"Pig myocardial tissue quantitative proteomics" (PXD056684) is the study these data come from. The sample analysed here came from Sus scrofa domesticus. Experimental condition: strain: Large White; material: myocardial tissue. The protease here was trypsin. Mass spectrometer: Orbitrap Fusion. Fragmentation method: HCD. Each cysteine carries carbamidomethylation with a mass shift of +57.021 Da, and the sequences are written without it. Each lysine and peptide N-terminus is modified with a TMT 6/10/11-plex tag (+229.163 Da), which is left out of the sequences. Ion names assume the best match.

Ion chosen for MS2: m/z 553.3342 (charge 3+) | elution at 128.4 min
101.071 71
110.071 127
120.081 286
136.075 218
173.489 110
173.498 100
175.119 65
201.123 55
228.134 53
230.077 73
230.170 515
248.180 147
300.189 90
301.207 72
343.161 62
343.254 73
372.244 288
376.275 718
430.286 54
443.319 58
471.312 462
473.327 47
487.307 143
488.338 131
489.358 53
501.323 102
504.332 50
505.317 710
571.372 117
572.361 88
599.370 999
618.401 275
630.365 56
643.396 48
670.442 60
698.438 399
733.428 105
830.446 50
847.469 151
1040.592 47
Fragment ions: 599.370 [b4]; 376.275 [y1]; 505.317 [y2]; 230.170 [tag ion]; 471.312 [b3]; 698.438 [b5]; 372.244 [b2]; 618.401 [y3]; 847.469 [y5]; 487.307 [y2-18]; 571.372 [a4]; 733.428 [y4]; 230.077 [int. ND]; 301.207 [b1]; 101.071 [imm Q]; 343.161 [int. LND]; 670.442 [a5]; 443.319 [a3]; 228.134 [int. VQ]; 830.446 [y5-17]; 1040.592 [b8]
Match: AAVQVLNDIEK [99%]
Chemical formula: C68[13C]8H130N16[15N]2O22
Precursor error: -0.5 ppm
Bonds covered: 10 of 10
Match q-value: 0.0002
Precursor neutral mass: 1656.981 Da